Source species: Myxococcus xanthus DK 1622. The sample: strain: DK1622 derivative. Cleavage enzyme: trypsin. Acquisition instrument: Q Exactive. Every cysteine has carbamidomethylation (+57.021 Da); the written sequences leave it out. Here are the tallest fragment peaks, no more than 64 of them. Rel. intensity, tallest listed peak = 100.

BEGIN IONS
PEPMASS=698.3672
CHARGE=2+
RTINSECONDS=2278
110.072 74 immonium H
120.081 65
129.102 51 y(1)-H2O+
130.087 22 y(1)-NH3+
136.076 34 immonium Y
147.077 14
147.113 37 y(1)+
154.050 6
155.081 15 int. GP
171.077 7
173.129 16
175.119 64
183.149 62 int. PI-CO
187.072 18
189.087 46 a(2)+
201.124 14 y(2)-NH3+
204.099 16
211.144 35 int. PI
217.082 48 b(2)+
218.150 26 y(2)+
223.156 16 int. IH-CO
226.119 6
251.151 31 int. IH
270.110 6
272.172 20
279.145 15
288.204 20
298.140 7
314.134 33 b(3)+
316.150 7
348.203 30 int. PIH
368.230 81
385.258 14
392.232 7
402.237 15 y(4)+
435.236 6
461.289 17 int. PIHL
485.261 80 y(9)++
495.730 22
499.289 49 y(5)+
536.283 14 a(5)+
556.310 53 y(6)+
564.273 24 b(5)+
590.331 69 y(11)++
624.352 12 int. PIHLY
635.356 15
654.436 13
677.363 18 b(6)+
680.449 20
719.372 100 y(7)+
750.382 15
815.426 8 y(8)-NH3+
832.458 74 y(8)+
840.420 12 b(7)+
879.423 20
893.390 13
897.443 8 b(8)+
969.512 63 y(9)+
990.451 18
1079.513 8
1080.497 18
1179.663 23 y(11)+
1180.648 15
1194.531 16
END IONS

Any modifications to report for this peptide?
Negative.

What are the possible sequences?
SEPIHLYGPPSAK
Confidence: almost certain, 99%
Other candidates: none

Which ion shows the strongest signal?
mz=719.372; ion=y(7)+; description=the last 7 residues (YGPPSAK), charge 1+

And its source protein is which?
Ribonuclease Z (rnz, Q1DEJ2), residues 84 to 96.